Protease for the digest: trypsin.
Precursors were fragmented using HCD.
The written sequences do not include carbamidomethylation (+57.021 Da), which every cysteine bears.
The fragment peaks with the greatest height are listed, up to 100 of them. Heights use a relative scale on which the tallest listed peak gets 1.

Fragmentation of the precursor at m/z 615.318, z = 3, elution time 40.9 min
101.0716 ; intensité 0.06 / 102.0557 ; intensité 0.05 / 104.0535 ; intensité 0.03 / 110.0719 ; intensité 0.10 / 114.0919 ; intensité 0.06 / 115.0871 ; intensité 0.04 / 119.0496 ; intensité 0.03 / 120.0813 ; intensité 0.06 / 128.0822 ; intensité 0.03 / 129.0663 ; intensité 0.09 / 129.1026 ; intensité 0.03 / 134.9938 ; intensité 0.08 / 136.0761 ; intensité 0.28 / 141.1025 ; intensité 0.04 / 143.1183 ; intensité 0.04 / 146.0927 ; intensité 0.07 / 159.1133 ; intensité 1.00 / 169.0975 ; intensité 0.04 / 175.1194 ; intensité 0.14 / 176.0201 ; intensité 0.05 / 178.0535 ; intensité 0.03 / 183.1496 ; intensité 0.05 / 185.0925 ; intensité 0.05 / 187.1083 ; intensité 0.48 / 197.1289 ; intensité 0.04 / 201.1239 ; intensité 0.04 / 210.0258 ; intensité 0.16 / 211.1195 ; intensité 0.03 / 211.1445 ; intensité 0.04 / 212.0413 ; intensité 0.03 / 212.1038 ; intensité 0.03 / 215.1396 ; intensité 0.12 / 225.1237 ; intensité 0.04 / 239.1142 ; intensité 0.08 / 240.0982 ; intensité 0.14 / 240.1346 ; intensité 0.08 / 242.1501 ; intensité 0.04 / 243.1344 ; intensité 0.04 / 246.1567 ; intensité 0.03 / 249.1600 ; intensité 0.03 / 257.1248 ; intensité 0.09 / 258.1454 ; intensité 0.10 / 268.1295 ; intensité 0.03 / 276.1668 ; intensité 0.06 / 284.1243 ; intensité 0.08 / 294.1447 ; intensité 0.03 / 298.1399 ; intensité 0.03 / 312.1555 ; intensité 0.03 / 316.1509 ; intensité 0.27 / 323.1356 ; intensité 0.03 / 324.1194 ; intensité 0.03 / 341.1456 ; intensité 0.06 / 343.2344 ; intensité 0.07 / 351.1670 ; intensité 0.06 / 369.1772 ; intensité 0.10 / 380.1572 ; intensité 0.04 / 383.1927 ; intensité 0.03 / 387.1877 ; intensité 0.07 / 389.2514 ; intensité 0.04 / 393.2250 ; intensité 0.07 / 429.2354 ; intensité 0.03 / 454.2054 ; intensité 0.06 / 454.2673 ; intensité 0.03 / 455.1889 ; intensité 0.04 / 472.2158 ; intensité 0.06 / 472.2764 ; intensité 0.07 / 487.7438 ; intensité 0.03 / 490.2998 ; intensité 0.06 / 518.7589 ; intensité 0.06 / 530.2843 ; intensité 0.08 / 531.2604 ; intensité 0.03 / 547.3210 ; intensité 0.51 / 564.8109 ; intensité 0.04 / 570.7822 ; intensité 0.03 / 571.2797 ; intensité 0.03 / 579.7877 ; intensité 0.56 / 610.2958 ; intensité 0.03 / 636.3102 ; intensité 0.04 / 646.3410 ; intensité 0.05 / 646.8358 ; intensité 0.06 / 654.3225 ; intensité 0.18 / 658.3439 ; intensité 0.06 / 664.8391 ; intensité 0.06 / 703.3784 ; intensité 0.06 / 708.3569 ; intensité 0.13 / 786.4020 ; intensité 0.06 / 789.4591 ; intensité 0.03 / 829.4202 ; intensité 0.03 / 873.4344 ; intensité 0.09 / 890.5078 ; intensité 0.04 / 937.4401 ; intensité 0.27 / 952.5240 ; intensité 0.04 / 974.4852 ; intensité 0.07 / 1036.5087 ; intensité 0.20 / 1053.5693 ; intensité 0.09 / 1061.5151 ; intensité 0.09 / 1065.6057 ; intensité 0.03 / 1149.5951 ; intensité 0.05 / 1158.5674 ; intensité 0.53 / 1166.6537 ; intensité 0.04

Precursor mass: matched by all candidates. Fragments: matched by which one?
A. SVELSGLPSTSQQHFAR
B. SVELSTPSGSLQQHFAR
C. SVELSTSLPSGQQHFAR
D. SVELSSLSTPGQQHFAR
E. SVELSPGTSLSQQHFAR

Answer: A

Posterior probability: 0.99
Matched peaks:
175.1194	y1
246.1567	y2
393.2250	y3
530.2843	y4
658.3439	y5
786.4020	y6
873.4344	y7
974.4852	y8
487.7438	y8++
1061.5151	y9
531.2604	y9++
1158.5674	y10
579.7877	y10++
664.8391	y12++
708.3569	y13++
829.4202	y15++
187.1083	b2
316.1509	b3
429.2354	b4
570.7822	y10-H2O++
571.2797	y10-NH3++
169.0975	b2-H2O
298.1399	b3-H2O
159.1133	a2
183.1496	internal LP-CO
185.0925	internal PS
201.1239	internal LS
211.1445	internal LP
215.1396	internal EL-CO
225.1237	internal EL-H2O
240.1346	internal LSG-H2O
243.1344	internal EL
257.1248	internal QQ
258.1454	internal LSG
387.1877	internal ELSG
101.0716	Q immonium
102.0557	E immonium
110.0719	H immonium
120.0813	F immonium